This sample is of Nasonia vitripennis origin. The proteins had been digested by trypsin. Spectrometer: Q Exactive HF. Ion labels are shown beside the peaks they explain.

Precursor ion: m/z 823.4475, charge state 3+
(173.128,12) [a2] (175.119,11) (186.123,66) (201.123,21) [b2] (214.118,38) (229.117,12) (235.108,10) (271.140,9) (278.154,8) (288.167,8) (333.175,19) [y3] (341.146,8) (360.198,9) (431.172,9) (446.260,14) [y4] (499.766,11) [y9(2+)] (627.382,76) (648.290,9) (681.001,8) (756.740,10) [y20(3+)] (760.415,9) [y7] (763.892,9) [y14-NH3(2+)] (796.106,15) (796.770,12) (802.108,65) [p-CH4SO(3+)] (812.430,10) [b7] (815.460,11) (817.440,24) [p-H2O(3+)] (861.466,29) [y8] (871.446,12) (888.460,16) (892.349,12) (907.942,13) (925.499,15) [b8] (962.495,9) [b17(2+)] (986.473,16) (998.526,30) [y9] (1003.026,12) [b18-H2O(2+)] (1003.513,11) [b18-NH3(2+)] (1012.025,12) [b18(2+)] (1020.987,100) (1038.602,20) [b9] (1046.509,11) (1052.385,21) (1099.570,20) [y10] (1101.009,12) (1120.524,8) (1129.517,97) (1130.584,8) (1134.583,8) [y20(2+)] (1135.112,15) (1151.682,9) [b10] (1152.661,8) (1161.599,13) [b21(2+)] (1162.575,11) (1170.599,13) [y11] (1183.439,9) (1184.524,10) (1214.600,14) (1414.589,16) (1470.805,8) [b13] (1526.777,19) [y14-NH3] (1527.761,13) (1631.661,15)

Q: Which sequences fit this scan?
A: VTPQRTEIILM(+15.99)ATHTQSVLGEK (99%)
Probable co-eluting peptide: NVGC(+57.02)PENSSPSKDIDEDPLLER (3+), giving 175.119 y1 | 214.118 b2 | 271.140 b3 | 431.172 b4 | 627.382 y5 | 871.446 y7 | 986.473 y8